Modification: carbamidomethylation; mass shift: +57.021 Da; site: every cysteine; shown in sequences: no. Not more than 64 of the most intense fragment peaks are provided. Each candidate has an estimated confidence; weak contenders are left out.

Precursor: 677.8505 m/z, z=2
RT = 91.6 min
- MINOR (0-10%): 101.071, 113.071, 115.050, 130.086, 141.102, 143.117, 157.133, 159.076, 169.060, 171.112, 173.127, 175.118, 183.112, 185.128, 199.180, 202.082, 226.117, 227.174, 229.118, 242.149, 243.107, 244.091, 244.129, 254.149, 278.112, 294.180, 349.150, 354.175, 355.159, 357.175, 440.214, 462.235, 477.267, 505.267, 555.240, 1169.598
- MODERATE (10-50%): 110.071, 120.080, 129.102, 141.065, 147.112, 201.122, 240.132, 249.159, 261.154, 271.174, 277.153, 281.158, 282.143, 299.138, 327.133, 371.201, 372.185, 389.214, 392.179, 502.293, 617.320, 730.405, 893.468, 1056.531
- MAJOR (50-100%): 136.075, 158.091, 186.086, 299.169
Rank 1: NALYYIDIQNK, 99%
Mods: none
Molecular formula: C62H95N15O19
Precursor mass error: -4.7 ppm
Bond coverage: 9 of 10
Protein: Uncharacterized protein (DASC09_049390, A0AAV5QSA6)
Protein positions: 87-97
Precursor neutral mass: 1353.686 Da
Interpreted peaks:
  101.071 immonium Q
  129.102 y1-18
  130.086 y1-17
  136.075 immonium Y
  147.112 y1
  157.133 int AL-28
  158.091 a2
  169.060 b2-17
  185.128 int AL
  186.086 b2
  201.122 int ID-28
  229.118 int ID
  242.149 int IQ
  243.107 int QN
  244.129 y2-17
  249.159 int LY-28
  261.154 y2
  271.174 a3
  277.153 int LY
  281.158 b3-18
  282.143 b3-17
  299.138 int YY-28
  299.169 b3
  327.133 int YY
  357.175 int DIQ
  371.201 y3-18
  372.185 y3-17
  389.214 y3
  392.179 int YID
  440.214 int LYY
  462.235 b4
  502.293 y4
  555.240 int YYID
  617.320 y5
  730.405 y6
  893.468 y7
  1056.531 y8

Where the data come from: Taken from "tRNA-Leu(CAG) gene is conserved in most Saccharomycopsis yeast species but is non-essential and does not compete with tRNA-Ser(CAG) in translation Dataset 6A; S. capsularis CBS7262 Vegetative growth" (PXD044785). The biological source of the sample is Saccharomycopsis capsularis. Sample conditions: strain: CBS7262; material: cells; time: vegetative growth, 3 days; medium: YPD agar. The enzyme used for digestion was trypsin. The peptide ions were fragmented by HCD; the mass spectrometer was Q Exactive.